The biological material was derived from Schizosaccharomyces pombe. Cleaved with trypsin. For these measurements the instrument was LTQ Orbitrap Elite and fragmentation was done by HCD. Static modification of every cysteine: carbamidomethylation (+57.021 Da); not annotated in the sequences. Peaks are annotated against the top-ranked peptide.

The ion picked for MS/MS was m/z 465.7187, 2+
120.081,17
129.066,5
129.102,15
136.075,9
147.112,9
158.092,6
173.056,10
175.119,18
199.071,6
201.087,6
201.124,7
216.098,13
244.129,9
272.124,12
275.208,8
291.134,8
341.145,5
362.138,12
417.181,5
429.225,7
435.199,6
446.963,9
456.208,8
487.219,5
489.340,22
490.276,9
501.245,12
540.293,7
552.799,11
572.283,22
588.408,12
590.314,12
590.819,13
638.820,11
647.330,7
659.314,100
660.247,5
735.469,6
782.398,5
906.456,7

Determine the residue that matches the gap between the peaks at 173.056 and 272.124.
Spacing 99.068 -> valine (V), residue mass 99.068.

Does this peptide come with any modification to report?
Nope.

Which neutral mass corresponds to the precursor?
929.423 Da, calculated as (m/z − 1.00728) × 2.

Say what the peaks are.
659.314 → y5
572.283 → y4
175.119 → y1
501.245 → y3
272.124 → b3
173.056 → b2
244.129 → a3
136.075 → Imm-Y
158.092 → y1-17
341.145 → b4-18

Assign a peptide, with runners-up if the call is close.
DGVSAYYR [0.99]

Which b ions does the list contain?
b2 and b3.

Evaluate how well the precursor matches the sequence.
We calculate m/z 465.7194, so the error is -1.6 ppm.

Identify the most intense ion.
m/z 659.314 represents y5, namely the last 5 residues (SAYYR), charge 1+.

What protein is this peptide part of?
Protein hob3 (hob3, Q9UUM7), residues 85 to 92.